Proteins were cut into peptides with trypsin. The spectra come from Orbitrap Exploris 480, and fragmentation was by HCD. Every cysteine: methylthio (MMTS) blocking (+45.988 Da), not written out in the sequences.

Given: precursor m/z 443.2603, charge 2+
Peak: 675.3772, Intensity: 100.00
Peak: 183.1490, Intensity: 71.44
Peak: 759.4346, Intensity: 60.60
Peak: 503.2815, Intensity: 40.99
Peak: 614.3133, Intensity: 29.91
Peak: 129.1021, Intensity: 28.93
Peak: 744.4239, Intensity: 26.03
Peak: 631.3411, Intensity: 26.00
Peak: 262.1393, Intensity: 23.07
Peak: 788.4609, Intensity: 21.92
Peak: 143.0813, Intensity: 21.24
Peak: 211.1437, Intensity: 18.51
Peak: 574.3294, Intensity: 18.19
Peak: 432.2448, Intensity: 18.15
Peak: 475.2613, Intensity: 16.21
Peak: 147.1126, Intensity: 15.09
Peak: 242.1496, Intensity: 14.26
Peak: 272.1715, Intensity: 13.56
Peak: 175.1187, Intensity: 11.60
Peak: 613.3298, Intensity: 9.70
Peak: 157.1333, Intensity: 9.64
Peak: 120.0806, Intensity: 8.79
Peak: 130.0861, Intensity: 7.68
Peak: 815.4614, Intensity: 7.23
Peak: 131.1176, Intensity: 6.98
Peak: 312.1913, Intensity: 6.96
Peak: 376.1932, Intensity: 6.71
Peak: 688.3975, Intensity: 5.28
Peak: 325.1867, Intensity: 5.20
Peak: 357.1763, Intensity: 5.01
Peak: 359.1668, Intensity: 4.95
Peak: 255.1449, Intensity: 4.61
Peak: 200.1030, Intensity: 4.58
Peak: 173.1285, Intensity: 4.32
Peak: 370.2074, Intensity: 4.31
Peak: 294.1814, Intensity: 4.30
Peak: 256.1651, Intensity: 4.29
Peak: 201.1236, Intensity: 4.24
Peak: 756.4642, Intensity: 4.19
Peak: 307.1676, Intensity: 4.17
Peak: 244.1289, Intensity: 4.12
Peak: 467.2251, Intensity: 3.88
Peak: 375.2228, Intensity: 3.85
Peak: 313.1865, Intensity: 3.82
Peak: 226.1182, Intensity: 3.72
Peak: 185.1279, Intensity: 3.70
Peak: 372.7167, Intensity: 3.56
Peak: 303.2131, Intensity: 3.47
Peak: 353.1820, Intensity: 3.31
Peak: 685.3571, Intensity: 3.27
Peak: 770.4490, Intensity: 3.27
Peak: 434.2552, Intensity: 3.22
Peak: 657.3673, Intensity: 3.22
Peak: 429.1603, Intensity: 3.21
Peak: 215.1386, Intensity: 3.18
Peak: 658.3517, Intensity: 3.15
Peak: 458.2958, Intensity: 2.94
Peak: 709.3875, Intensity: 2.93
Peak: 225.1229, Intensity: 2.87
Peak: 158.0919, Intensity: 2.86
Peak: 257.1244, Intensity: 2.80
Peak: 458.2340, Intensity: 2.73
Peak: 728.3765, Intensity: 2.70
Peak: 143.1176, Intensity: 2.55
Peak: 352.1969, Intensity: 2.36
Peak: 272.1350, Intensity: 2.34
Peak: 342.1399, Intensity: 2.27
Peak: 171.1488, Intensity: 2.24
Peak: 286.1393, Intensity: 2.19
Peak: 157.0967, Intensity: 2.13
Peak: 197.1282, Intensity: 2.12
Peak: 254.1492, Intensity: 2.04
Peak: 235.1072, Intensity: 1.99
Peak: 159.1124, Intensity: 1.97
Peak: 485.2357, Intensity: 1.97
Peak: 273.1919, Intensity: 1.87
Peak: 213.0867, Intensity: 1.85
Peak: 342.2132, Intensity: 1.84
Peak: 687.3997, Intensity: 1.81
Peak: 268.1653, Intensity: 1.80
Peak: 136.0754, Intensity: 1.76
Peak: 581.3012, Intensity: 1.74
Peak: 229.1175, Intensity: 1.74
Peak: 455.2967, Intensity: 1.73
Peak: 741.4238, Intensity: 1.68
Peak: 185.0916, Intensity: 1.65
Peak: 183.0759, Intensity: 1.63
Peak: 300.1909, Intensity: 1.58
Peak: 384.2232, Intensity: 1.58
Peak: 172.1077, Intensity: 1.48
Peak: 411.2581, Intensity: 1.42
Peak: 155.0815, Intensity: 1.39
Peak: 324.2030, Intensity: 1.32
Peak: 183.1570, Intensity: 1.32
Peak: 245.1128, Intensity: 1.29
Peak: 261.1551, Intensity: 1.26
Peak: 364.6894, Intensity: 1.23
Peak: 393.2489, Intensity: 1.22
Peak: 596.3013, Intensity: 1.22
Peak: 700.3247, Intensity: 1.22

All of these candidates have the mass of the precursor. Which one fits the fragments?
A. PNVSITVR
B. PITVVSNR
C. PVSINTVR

Chosen: B (PITVVSNR).

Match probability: 0.99
Marked peaks: y(1)-NH3 (158.09) | y(1) (175.12) | a(2) (183.15) | b(2) (211.14) | y(2)-NH3 (272.14) | b(3)-H2O (294.18) | TVV internal (300.19) | b(3) (312.19) | y(3)-NH3 (359.17) | y(3) (376.19) | b(4)-H2O (393.25) | b(4) (411.26) | precursor-H2O(2+) (434.26) | y(4)-NH3 (458.23) | y(4) (475.26) | y(5) (574.33) | y(6)-H2O (657.37) | y(6)-NH3 (658.35) | y(6) (675.38) | y(7)-H2O (770.45) | y(7) (788.46)